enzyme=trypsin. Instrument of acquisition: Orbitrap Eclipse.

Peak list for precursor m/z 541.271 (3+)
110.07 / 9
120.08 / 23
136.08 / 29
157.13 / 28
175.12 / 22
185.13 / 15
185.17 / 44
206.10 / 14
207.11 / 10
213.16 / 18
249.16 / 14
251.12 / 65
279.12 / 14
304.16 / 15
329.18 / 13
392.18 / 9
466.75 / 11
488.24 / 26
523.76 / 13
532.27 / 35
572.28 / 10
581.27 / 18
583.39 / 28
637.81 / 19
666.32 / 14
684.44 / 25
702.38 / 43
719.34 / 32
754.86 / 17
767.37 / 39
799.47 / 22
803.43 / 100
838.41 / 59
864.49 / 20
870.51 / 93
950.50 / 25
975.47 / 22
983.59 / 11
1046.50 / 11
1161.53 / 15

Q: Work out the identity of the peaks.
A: H immonium 110.07; F immonium 120.08; Y immonium 136.08; a2 157.13; y1 175.12; b2 185.13; y2 304.16; internal-YLD 392.18; y8 2+ 488.24; y9 2+ 523.76; y10 2+ 581.27; y11 2+ 637.81; y5 666.32; y12 2+ 719.34; y13 2+ 754.86; y6 767.37; y7 838.41; y8 975.47; y9 1046.50; y10 1161.53

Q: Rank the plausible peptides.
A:
1. LAYLDAHATSQFER (prob. 99%)
Probable second peptide in the scan: VLADTPVIVR (2+), giving b2 213.16; y5 583.39; y6 684.44; y7 799.47; y8 870.51; y9 983.59